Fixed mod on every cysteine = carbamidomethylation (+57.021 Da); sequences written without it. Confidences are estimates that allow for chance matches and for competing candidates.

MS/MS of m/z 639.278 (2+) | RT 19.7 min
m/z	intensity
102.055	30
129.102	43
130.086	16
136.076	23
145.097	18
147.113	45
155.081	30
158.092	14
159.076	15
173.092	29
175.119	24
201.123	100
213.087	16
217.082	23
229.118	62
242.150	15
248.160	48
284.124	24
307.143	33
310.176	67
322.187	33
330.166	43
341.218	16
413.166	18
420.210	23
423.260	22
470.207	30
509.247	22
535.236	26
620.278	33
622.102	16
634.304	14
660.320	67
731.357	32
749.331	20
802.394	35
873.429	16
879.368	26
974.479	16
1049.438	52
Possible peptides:
- VEGDQDVN[Deamidated]GDTK (confidence 99%)
Modifications: deamidation on N8 | Molecular formula: C50H80N14O25 | Theoretical neutral mass: 1276.5419 Da | Matched intensity: 39% | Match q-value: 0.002 | Organism: Porites lobata | Neutral mass: 1276.541 Da
Marked peaks: a2 = 201.123, b2 = 229.118, y10 = 1049.438, y2 = 248.160, y1 = 147.113, y1-H2O = 129.102, E immonium = 102.055, y5 = 535.236, y4 = 420.210, y7 = 749.331, y1-NH3 = 130.086, y6 = 634.304

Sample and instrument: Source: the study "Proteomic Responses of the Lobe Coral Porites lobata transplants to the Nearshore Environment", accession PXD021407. Source species: Porites lobata. Reciprocal transplant experiment with lobe coral colonies from a polluted nearshore site and a less polluted offshore site, testing whether the populations are locally adapted. Fragments of three colonies per population were back- or cross-transplanted for 30 days (4 origin-by-site treatments) and the coral host proteome was compared. Experimental condition: material: coral fragment; extract: host S9 post-mitochondrial protein fraction, tryptic digest. Proteolysis was carried out with trypsin. Peptides were fragmented with HCD and the spectra were recorded on Q Exactive.